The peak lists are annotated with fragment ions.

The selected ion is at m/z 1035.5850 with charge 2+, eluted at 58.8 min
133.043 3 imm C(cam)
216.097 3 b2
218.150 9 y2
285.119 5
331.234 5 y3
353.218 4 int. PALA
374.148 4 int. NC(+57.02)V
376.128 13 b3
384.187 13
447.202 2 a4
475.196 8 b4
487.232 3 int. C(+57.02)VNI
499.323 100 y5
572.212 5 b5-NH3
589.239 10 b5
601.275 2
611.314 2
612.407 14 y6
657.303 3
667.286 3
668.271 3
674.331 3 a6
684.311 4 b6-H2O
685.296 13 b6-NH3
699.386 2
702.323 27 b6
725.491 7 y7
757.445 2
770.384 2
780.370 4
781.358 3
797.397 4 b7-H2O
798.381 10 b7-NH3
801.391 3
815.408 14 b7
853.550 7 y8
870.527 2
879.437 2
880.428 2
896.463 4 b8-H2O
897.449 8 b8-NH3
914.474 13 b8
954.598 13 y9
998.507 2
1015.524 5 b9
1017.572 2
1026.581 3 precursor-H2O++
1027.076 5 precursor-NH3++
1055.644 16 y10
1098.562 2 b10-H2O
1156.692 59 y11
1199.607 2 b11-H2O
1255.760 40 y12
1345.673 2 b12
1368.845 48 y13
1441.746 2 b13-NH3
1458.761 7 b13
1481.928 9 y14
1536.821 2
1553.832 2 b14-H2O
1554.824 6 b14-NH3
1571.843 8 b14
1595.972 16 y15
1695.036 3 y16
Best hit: TNC(+57.02)VNILVTTTQLIPALAK
Probability correct: 99%
PTMs: carbamidomethylation on C3
Chemical formula: C91H160N24O28S
Calculated mass: 2069.1555 Da
Cleavages seen: 15 of 18
Residues the ladder does not order: T1-N2, P15-A16, A18-K19

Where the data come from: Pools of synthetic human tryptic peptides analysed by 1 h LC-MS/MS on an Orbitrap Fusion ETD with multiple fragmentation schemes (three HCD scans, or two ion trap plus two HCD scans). The sample: run type: standard. The spectra were recorded with HCD fragmentation. These are synthetic peptides, not a digest.